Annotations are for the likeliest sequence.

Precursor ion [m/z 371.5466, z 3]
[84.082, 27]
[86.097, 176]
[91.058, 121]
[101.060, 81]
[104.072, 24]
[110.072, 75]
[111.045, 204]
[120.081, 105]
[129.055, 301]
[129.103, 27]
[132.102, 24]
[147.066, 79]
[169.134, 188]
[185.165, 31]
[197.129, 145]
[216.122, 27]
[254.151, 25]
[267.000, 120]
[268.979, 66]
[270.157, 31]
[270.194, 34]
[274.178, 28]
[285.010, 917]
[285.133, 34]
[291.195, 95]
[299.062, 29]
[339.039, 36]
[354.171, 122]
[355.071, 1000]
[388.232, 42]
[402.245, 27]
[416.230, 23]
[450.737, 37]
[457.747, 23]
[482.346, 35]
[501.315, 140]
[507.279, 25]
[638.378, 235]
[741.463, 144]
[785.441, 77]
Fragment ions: y3 +NRV at 388.232, y4 +L at 501.315, y5 +H at 638.378, y6 +F at 785.441, y7++ +D at 450.737, y8++ +L at 507.279, a2 at 185.165, Imm-L/I at 86.097, Imm-H at 110.072, Imm-F at 120.081
Match: VLDFHLNRV (confident, 99%)
Elemental formula: C51H81N15O13
Calculated monoisotopic mass: 1111.6138 Da
Bond coverage: 6 of 8
Observed mass: 1111.618 Da
Order not shown by the fragments: N7-V9

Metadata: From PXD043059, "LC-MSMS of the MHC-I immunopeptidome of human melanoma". Source organism: Homo sapiens. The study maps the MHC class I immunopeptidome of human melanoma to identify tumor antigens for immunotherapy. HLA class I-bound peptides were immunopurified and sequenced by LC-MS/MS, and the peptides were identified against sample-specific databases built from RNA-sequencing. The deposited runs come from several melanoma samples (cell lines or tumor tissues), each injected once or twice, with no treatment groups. Sample details: extract: MHC class I immunoprecipitated peptides. The samples were not digested with a protease. MS instrument: orbitrap.